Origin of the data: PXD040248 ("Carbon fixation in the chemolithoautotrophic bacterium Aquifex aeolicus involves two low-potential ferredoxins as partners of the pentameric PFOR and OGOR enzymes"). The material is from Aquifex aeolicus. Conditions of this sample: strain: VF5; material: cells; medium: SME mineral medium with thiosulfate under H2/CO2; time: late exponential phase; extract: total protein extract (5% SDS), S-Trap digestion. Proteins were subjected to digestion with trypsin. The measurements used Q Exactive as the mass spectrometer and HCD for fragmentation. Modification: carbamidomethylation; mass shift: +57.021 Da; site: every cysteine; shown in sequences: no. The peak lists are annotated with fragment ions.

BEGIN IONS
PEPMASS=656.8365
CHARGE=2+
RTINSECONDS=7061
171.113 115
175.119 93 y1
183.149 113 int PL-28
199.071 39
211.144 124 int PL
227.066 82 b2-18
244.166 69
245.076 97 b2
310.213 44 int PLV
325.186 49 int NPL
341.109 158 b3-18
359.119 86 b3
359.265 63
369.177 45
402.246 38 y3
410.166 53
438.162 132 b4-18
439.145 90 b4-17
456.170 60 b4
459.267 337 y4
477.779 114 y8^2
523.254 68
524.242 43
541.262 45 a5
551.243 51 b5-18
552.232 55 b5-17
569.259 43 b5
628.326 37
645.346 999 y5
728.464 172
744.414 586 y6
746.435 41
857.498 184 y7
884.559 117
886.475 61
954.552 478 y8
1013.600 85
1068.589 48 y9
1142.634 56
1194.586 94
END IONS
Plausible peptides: {"EDNPLVWGNIR": 0.99}
PTMs: none
Elemental formula: C58H89N17O18
Theoretical neutral mass: 1311.6571 Da
Matched intensity: 78%
Bonds covered: 8 of 10
Source protein: Large ribosomal subunit protein uL30 (rpmD, O67562)
Taxon: Aquifex aeolicus
Precursor neutral mass: 1311.658 Da
Cleavage: one end was not made by the enzyme
Order not fixed by the main ion series: E1-D2, N9-I10